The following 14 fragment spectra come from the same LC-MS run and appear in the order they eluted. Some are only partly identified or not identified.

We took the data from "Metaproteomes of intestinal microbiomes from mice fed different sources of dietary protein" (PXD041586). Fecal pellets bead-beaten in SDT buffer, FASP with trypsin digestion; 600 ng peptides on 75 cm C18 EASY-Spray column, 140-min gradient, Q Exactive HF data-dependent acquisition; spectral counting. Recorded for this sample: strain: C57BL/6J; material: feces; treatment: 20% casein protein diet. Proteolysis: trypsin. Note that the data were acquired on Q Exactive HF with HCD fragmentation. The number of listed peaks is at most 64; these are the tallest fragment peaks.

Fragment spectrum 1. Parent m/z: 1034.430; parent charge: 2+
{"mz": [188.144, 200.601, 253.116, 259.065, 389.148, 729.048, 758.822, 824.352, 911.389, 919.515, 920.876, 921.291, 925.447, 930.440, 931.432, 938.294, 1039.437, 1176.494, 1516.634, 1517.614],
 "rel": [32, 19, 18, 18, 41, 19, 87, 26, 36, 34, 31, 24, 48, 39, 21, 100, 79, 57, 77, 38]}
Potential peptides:
1. IDC[Carbamidomethyl]YPDQHGASETSC[Carbamidomethyl]TAR: 90%
Formula: C82H126N26O33S2
Calculated monoisotopic mass: 2066.8422 Da
Identified fragments: 389.15 -> b3 | 758.82 -> y14++ | 824.35 -> y7 | 911.39 -> y8 | 1039.44 -> y10 | 1176.49 -> y11 | 1516.63 -> y14

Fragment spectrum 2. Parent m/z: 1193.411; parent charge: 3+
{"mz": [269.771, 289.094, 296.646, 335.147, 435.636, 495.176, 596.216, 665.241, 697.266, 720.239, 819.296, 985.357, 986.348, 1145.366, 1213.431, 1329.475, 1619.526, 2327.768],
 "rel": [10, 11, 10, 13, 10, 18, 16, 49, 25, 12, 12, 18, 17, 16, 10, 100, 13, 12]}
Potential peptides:
1. VSSC[Carbamidomethyl]C[Carbamidomethyl]GSVC[Carbamidomethyl]SEEGC[Carbamidomethyl]GQGC[Carbamidomethyl]C[Carbamidomethyl]QPSC[Carbamidomethyl]C[Carbamidomethyl]QTTC[Carbamidomethyl]C[Carbamidomethyl]R: 60%
Identified fragments: 289.09 -> int C[Carbamidomethyl]Q | 335.15 -> y2 | 495.18 -> y3 | 596.22 -> y4 | 665.24 -> y10++ | 697.27 -> y5 | 720.24 -> b7-H2O | 819.30 -> b8-H2O | 985.36 -> y7 | 1145.37 -> y8 | 1213.43 -> b11 | 1329.48 -> y10

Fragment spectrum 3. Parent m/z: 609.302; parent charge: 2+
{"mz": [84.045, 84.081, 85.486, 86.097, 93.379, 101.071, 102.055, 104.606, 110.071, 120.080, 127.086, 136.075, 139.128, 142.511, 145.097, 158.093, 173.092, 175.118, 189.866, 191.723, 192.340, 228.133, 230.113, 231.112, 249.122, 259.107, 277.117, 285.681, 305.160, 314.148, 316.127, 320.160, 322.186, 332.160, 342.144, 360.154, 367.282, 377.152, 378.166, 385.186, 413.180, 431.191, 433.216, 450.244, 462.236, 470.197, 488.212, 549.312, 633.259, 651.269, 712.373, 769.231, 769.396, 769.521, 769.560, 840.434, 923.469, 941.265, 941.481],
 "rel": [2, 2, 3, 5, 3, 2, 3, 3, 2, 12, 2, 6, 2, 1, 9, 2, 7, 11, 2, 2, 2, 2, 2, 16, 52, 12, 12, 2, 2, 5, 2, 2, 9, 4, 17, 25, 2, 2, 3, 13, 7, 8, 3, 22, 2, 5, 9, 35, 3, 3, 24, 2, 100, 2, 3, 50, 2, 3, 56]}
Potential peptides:
1. EFTAGYVQFR: 99%
Formula: C57H80N14O16
Calculated monoisotopic mass: 1216.5877 Da
Identified fragments: 84.05 -> imm. E-H2O | 101.07 -> imm. Q | 102.06 -> a1 | 120.08 -> imm. F | 136.08 -> imm. Y | 145.10 -> int TA-CO | 158.09 -> y1-NH3 | 173.09 -> int TA | 175.12 -> y1 | 228.13 -> int VQ | 230.11 -> int TAG | 249.12 -> a2 | 259.11 -> b2-H2O | 277.12 -> b2 | 305.16 -> y2-NH3 | 320.16 -> int FTA | 322.19 -> y2 | 360.15 -> b3-H2O | 378.17 -> b3 | 431.19 -> b4-H2O | 433.22 -> y3-NH3 | 450.24 -> y3 | 462.24 -> y8-H2O++ | 488.21 -> b5-H2O | 549.31 -> y4 | 651.27 -> b6-H2O | 712.37 -> y5 | 769.40 -> y6 | 840.43 -> y7 | 923.47 -> y8-H2O | 941.48 -> y8

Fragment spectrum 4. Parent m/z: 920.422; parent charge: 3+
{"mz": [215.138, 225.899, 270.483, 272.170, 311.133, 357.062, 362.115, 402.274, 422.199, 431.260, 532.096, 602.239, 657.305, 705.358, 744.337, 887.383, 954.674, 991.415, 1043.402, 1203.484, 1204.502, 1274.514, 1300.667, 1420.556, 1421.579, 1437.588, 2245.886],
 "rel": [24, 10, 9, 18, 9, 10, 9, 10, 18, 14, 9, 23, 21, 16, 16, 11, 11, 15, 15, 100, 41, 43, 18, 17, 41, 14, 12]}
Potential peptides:
1. [Gln->pyro-Glu]-QIASGPSVTGGSITVM[Oxidation]APDSC[Carbamidomethyl]SPC[Carbamidomethyl]QPR: 90%
Formula: C112H183N33O42S3
Calculated monoisotopic mass: 2758.2361 Da
Identified fragments: 215.14 -> int IT | 272.17 -> y2 | 422.20 -> b5-H2O | 602.24 -> y10++ | 657.31 -> y5 | 705.36 -> b8-H2O | 744.34 -> y6 | 991.42 -> y8 | 1203.48 -> y10 | 1274.51 -> y11 | 1421.58 -> y12

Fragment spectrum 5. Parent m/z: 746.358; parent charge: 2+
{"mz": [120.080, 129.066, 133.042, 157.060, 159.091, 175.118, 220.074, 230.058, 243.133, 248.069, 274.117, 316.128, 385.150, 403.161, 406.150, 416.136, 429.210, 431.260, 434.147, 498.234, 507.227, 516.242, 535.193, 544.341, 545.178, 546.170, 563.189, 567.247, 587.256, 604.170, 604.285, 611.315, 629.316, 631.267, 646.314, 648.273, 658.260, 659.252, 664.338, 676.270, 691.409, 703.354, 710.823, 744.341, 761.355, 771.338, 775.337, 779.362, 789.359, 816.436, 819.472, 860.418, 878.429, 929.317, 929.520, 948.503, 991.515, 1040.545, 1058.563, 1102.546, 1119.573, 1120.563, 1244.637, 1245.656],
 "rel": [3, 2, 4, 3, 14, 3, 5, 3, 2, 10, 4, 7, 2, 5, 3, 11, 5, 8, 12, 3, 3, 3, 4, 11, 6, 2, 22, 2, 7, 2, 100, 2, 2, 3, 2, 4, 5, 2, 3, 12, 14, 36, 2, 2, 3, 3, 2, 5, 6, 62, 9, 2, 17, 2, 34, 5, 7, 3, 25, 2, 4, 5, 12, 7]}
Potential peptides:
1. C[Carbamidomethyl]SWEILVPSMNR: 99%
Formula: C64H102N18O19S2
Calculated monoisotopic mass: 1490.7010 Da
Identified fragments: 133.04 -> a1 | 159.09 -> imm. W | 175.12 -> y1 | 220.07 -> a2 | 230.06 -> b2-H2O | 243.13 -> int EI | 248.07 -> b2 | 274.12 -> int SW | 316.13 -> int WE | 385.15 -> int SWE-H2O | 403.16 -> int SWE | 406.15 -> a3 | 416.14 -> b3-H2O | 429.21 -> int WEI | 434.15 -> b3 | 507.23 -> y4 | 516.24 -> int SWEI | 535.19 -> a4 | 545.18 -> b4-H2O | 563.19 -> b4 | 587.26 -> y5-NH3 | 604.29 -> y5 | 658.26 -> b5-H2O | 676.27 -> b5 | 703.35 -> y6 | 789.36 -> b6 | 816.44 -> y7 | 929.52 -> y8 | 1040.55 -> y9-H2O | 1058.56 -> y9 | 1244.64 -> y10

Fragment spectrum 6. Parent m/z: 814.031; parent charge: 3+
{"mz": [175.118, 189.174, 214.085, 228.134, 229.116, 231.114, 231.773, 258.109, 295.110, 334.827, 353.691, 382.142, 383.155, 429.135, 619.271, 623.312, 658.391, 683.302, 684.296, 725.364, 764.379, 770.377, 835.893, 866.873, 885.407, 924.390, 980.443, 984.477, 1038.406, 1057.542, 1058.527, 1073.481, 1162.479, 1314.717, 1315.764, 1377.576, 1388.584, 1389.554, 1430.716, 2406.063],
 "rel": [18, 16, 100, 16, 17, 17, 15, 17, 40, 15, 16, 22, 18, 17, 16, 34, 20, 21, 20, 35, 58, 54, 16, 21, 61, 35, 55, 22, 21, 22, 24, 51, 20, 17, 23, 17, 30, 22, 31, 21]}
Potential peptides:
1. FM[Oxidation]SVLDTNKDC[Carbamidomethyl]EVDFGEYVR: 90%
Formula: C105H158N26O37S2
Calculated monoisotopic mass: 2439.0723 Da
Identified fragments: 175.12 -> y1 | 231.11 -> b2-CH4SO | 295.11 -> b2 | 382.14 -> b3 | 623.31 -> y5 | 770.38 -> y6 | 885.41 -> y7 | 980.44 -> y16++ | 984.48 -> y8 | 1073.48 -> y18++ | 1388.58 -> y11

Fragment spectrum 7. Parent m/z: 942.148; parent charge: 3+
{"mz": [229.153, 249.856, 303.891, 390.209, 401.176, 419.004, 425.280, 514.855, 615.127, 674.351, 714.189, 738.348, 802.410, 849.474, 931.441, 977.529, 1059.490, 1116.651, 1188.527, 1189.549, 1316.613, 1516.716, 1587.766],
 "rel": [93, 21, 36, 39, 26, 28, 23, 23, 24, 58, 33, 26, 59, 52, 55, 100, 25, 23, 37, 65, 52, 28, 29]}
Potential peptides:
1. VEHGLSLLQPYASLQEQEQGQVQSR: 90%
Formula: C121H194N36O42
Calculated monoisotopic mass: 2823.4151 Da
Identified fragments: 390.21 -> y3 | 674.35 -> y6 | 802.41 -> y7 | 849.47 -> b8 | 931.44 -> y8 | 977.53 -> b9 | 1059.49 -> y9 | 1188.53 -> y10 | 1316.61 -> y11 | 1516.72 -> y13 | 1587.77 -> y14

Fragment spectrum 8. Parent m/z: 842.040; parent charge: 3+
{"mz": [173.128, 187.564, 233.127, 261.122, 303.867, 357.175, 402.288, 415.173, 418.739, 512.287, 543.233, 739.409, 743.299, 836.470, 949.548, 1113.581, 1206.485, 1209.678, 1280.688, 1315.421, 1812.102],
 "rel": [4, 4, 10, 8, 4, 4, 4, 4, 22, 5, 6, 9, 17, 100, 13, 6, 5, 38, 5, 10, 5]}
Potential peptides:
1. ISDDFGEC[Carbamidomethyl]C[Carbamidomethyl]C[Carbamidomethyl]APYLPGGLHSLR: 90%
Formula: C107H162N30O35S3
Calculated monoisotopic mass: 2523.0981 Da
Identified fragments: 173.13 -> a2 | 233.13 -> int PY-CO | 261.12 -> int PY | 418.74 -> y8++ | 512.29 -> y4 | 739.41 -> y7 | 836.47 -> y8 | 949.55 -> y9 | 1209.68 -> y11 | 1280.69 -> y12 | 1315.42 -> b11

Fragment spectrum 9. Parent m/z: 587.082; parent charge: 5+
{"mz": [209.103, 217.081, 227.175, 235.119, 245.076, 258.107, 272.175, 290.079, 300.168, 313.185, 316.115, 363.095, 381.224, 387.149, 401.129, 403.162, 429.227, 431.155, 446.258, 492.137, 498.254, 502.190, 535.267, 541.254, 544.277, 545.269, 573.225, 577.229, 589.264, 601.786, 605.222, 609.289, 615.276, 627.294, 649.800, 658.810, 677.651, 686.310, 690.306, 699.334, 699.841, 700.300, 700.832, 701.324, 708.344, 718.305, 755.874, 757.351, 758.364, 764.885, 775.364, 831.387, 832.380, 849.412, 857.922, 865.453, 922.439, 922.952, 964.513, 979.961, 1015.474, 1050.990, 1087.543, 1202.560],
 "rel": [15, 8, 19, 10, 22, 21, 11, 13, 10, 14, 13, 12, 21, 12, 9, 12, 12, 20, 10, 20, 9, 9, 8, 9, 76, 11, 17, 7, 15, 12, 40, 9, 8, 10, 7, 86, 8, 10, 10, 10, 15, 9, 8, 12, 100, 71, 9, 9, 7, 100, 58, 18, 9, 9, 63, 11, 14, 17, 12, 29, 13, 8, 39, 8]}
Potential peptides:
1. IISDC[Carbamidomethyl]EIAADEWLVNDPSKPHC[Carbamidomethyl]PHK: 99%
Formula: C127H195N35O41S2
Calculated monoisotopic mass: 2930.3691 Da
Identified fragments: 217.08 -> int DE-CO | 227.18 -> b2 | 235.12 -> int PH | 245.08 -> int DE | 258.11 -> int AAD | 272.18 -> int WL-CO | 290.08 -> int C[Carbamidomethyl]E | 300.17 -> int WL | 313.19 -> int PSK | 316.12 -> int ADE | 363.10 -> int SDC[Carbamidomethyl] | 381.22 -> y3 | 387.15 -> int AADE | 403.16 -> int C[Carbamidomethyl]EI | 429.23 -> b4 | 431.16 -> int DEW | 492.14 -> int SDC[Carbamidomethyl]E | 502.19 -> int ADEW | 535.27 -> y9-H2O++ | 541.25 -> y4 | 544.28 -> y9++ | 589.26 -> b5 | 601.79 -> y10++ | 649.80 -> y11-H2O++ | 658.81 -> y11++ | 690.31 -> a6 | 699.33 -> y12-H2O++ | 699.84 -> y12-H2O++ 13C | 700.30 -> b6-H2O | 708.34 -> y12++ | 718.31 -> b6 | 755.87 -> y13-H2O++ | 764.89 -> y13++ | 775.36 -> y6 | 831.39 -> b7 | 849.41 -> y14-NH3++ | 857.92 -> y14++ | 922.44 -> y15++ | 979.96 -> y16++ | 1015.47 -> y17++ | 1050.99 -> y18++ | 1087.54 -> y9 | 1202.56 -> y10

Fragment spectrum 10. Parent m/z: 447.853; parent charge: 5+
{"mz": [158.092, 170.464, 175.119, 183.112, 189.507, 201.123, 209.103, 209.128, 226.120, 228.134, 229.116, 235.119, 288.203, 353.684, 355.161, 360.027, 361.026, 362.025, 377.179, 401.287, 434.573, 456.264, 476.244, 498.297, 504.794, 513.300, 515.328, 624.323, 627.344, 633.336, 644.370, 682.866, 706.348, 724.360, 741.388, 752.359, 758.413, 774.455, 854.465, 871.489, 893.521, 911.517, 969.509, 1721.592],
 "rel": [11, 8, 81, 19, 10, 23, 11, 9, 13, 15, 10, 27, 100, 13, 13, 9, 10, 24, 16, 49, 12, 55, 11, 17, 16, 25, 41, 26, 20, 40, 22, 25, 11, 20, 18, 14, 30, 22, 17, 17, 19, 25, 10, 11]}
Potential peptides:
1. HPIKHQGLPQEVLNENLLR: 99%
Formula: C99H163N31O28
Calculated monoisotopic mass: 2234.2284 Da
Identified fragments: 158.09 -> y1-NH3 | 175.12 -> y1 | 201.12 -> int EV-CO | 226.12 -> int PQ | 228.13 -> int LN | 229.12 -> int EV | 235.12 -> b2 | 288.20 -> y2 | 355.16 -> int PQE | 401.29 -> y3 | 456.26 -> b8++ | 498.30 -> y4-NH3 | 504.79 -> b9++ | 515.33 -> y4 | 627.34 -> y5-NH3 | 633.34 -> b11++ | 644.37 -> y5 | 682.87 -> b12++ | 741.39 -> y6-NH3 | 758.41 -> y6 | 854.47 -> y7-NH3 | 871.49 -> y7 | 893.52 -> b8-H2O | 911.52 -> b8

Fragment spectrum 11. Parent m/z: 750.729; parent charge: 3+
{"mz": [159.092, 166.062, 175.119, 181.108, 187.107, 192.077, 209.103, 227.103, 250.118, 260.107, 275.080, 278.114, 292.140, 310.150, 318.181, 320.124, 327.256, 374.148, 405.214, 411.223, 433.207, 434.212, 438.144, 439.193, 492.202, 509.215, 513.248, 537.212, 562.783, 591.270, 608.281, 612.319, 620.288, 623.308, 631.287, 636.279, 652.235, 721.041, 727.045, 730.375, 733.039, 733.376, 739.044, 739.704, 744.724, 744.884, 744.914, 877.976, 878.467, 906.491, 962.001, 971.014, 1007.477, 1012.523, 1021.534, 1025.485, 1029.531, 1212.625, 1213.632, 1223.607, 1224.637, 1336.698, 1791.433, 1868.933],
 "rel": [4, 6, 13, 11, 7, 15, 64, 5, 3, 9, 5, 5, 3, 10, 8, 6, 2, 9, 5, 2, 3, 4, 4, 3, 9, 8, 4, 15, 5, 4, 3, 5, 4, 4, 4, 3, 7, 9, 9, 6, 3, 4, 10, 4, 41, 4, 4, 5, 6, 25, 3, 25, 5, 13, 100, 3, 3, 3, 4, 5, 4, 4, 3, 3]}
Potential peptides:
1. AHTEGSTVVRPLLHEFVSDR: 90%
Formula: C98H156N30O31
Calculated monoisotopic mass: 2249.1553 Da
Identified fragments: 175.12 -> y1 | 181.11 -> a2 | 187.11 -> int VS | 209.10 -> b2 | 292.14 -> b3-H2O | 310.15 -> b3 | 439.19 -> b4 | 513.25 -> int HEFV | 623.31 -> y5 | 727.05 -> y19+++ | 744.72 -> parent-H2O+++ | 877.98 -> y15++ | 906.49 -> y16++ | 962.00 -> y17-H2O++ | 971.01 -> y17++ | 1012.52 -> y18-H2O++ | 1021.53 -> y18++ | 1029.53 -> b19-H2O++ | 1212.63 -> y10 | 1213.63 -> y10 13C

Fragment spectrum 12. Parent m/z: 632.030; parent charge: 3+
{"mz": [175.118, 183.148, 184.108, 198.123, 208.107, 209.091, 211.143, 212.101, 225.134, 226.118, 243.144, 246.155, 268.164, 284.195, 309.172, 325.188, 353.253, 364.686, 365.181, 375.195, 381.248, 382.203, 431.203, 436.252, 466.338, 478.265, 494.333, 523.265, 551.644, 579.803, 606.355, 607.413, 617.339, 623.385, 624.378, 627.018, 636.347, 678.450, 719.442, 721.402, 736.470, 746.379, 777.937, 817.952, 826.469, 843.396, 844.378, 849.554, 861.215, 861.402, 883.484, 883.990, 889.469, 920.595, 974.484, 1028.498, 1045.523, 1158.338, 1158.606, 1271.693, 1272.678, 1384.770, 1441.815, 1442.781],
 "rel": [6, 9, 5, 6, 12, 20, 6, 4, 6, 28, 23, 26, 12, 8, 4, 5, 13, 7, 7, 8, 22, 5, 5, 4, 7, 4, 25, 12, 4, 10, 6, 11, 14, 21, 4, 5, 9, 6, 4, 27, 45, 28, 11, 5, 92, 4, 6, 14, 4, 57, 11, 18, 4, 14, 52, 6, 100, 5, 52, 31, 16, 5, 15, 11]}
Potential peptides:
1. KNPLGLLIALDENKEAR: 99%
Formula: C83H144N24O26
Calculated monoisotopic mass: 1893.0684 Da
Identified fragments: 175.12 -> y1 | 183.15 -> int PL-CO | 184.11 -> int NP-CO | 211.14 -> int PL | 212.10 -> int NP | 225.13 -> b2-H2O | 226.12 -> b2-NH3 | 243.14 -> b2 | 246.16 -> y2 | 268.16 -> int PLG | 284.20 -> int LGL | 309.17 -> y5++ | 325.19 -> int NPL | 364.69 -> y6-H2O++ | 365.18 -> y6-NH3++ | 375.20 -> y3 | 381.25 -> int PLGL | 431.20 -> y7++ | 436.25 -> b4-NH3 | 494.33 -> int PLGLL | 523.27 -> y9++ | 579.80 -> y10++ | 606.36 -> b6-NH3 | 607.41 -> int PLGLLI | 617.34 -> y5 | 623.39 -> b6 | 636.35 -> y11++ | 719.44 -> b7-NH3 | 721.40 -> y13++ | 736.47 -> b7 | 746.38 -> y6 | 777.94 -> y14++ | 817.95 -> y15-NH3++ | 826.47 -> y15++ | 843.40 -> y7-H2O | 844.38 -> y7-NH3 | 849.55 -> b8 | 861.40 -> y7 | 883.48 -> y16++ | 883.99 -> y16++ 13C | 920.60 -> b9 | 974.48 -> y8 | 1028.50 -> y9-NH3 | 1045.52 -> y9 | 1158.61 -> y10 | 1271.69 -> y11 | 1384.77 -> y12 | 1441.82 -> y13

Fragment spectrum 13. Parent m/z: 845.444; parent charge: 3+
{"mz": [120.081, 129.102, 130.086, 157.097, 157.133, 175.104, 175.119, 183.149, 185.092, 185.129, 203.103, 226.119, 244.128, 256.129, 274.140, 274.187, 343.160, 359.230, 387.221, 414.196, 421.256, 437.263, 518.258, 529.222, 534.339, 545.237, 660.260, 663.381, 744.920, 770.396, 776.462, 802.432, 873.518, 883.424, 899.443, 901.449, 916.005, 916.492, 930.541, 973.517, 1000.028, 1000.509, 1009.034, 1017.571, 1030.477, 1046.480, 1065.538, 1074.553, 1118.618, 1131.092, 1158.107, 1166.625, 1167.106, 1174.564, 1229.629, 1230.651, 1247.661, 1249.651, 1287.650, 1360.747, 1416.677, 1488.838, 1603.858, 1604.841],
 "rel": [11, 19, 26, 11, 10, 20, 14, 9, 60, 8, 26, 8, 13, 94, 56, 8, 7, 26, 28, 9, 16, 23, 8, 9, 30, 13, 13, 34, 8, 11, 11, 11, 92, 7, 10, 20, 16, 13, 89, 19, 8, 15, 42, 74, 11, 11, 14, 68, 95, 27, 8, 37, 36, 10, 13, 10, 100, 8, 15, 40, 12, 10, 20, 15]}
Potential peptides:
1. TTAIMADNIDKIETSGPLELFVR: 99%
Formula: C111H184N28O37S
Calculated monoisotopic mass: 2533.3098 Da
Identified fragments: 120.08 -> imm. F | 157.13 -> int AI-CO | 175.10 -> a2 | 175.12 -> y1 | 185.09 -> b2-H2O | 185.13 -> int AI | 203.10 -> b2 | 244.13 -> int DK | 256.13 -> b3-H2O | 274.14 -> b3 | 274.19 -> y2 | 343.16 -> int DNI | 359.23 -> a4 | 387.22 -> b4 | 414.20 -> int ADNI | 421.26 -> y3 | 437.26 -> y7++ | 518.26 -> b5 | 534.34 -> y4 | 663.38 -> y5 | 744.92 -> y13++ | 776.46 -> y6 | 802.43 -> y14++ | 873.52 -> y7 | 916.01 -> y16++ | 930.54 -> y8 | 973.52 -> y17++ | 1000.03 -> y18-H2O++ | 1000.51 -> y18-NH3++ | 1009.03 -> y18++ | 1017.57 -> y9 | 1046.48 -> b10 | 1065.54 -> y19-H2O++ | 1074.55 -> y19++ | 1118.62 -> y10 | 1158.11 -> y21-NH3++ | 1166.63 -> y21++ | 1174.56 -> b11 | 1247.66 -> y11 | 1287.65 -> b12 | 1360.75 -> y12 | 1488.84 -> y13 | 1603.86 -> y14

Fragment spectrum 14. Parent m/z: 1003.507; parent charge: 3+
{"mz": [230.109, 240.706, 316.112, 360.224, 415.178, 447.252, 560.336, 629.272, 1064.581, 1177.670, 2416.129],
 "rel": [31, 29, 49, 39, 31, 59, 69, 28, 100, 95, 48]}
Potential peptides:
1. AEDVVDVENFLEENEVLYEVLISNVK: 90%
Formula: C134H210N30O48
Calculated monoisotopic mass: 3007.4914 Da
Identified fragments: 316.11 -> b3 | 360.22 -> y3 | 415.18 -> b4 | 447.25 -> y4 | 560.34 -> y5 | 629.27 -> b6 | 1064.58 -> y9 | 1177.67 -> y10